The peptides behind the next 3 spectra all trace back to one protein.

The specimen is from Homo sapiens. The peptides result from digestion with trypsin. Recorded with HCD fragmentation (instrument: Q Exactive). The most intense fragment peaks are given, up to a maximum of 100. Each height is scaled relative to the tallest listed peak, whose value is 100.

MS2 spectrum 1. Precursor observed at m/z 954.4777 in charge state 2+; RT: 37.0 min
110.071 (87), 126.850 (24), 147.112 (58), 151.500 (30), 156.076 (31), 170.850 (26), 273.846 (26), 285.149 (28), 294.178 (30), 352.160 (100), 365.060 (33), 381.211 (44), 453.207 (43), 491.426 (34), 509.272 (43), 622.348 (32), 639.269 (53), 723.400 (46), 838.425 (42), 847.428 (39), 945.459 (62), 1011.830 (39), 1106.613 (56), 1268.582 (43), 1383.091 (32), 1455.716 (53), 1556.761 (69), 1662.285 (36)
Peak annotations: 147.112 = y1; 294.178 = y2; 381.211 = y3; 509.272 = y4; 622.348 = y5; 723.400 = y6; 1106.613 = y10; 847.428 = y15++; 352.160 = b3; 453.207 = b4; 639.269 = b6; 838.425 = y15-H2O++; 1268.582 = b12-H2O; 110.071 = imm. H
Plausible peptides:
1) VDHTGEYGNLVTIQSFK | 99%

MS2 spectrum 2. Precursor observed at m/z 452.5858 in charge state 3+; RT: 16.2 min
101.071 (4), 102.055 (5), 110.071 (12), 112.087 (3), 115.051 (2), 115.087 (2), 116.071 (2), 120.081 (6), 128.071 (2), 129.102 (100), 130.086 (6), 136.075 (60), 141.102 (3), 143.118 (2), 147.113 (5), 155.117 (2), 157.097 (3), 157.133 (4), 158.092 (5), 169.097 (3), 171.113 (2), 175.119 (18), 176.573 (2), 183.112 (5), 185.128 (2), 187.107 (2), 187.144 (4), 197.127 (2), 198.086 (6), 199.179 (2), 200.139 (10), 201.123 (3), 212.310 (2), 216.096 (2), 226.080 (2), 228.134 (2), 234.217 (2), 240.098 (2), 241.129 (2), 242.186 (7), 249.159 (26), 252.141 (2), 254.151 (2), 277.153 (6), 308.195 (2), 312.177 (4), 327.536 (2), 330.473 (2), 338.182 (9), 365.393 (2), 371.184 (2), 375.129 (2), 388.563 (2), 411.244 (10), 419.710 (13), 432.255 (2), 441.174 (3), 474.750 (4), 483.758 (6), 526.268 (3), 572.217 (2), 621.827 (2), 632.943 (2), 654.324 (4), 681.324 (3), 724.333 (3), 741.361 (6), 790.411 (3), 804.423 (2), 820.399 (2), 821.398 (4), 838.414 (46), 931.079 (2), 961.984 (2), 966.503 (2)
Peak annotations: 175.119 = y1; 312.177 = y2; 411.244 = y3; 526.268 = y4; 654.324 = y5; 741.361 = y6; 371.184 = y6++; 838.414 = y7; 419.710 = y7++; 966.503 = y8; 483.758 = y8++; 621.827 = y10++; 277.153 = b2; 308.195 = b5++; 158.092 = y1-NH3; 724.333 = y6-NH3; 820.399 = y7-H2O; 474.750 = y8-H2O++; 249.159 = a2; 198.086 = SQ-H2O internal; 216.096 = SQ internal; 242.186 = LK internal; 101.071 = imm. Q; 110.071 = imm. H; 112.087 = imm. R-NH3; 136.075 = imm. Y
Plausible peptides:
1) LYLKPSQDVHR | 99%

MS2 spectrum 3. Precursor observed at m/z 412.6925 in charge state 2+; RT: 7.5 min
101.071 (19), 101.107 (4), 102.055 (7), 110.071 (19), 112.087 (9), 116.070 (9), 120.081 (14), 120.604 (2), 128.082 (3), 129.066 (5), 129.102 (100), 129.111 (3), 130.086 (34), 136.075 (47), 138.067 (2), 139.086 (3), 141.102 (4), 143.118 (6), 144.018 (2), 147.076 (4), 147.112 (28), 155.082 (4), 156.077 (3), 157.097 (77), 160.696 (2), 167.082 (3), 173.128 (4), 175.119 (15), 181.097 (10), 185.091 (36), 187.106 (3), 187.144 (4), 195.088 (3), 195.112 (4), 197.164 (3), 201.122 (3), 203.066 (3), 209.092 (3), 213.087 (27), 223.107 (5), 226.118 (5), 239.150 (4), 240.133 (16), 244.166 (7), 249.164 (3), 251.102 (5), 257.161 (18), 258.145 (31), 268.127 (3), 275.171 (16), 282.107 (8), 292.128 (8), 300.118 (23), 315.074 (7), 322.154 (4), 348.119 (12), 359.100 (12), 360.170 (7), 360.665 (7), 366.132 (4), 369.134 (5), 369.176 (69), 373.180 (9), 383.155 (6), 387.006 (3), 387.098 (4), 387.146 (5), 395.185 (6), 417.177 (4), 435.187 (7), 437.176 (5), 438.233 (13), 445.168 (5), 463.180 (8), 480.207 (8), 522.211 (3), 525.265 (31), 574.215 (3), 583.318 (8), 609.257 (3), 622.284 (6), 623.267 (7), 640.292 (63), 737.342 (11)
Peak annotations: 147.112 = y1; 275.171 = y2; 438.233 = y3; 525.265 = y4; 640.292 = y5; 737.342 = y6; 369.176 = y6++; 185.091 = b2; 300.118 = b3; 387.146 = b4; 129.102 = y1-H2O; 130.086 = y1-NH3; 257.161 = y2-H2O; 258.145 = y2-NH3; 622.284 = y5-H2O; 623.267 = y5-NH3; 360.170 = y6-H2O++; 360.665 = y6-NH3++; 167.082 = b2-H2O; 282.107 = b3-H2O; 157.097 = a2; 203.066 = DS internal; 213.087 = PD internal; 223.107 = SY-CO internal; 251.102 = SY internal; 292.128 = YQ internal; 463.180 = PDSY internal; 101.071 = imm. Q; 101.107 = imm. K; 136.075 = imm. Y
Plausible peptides:
1) SPDSYQK | 99%

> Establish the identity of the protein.
Serine-protein kinase ATM (ATM, Q13315).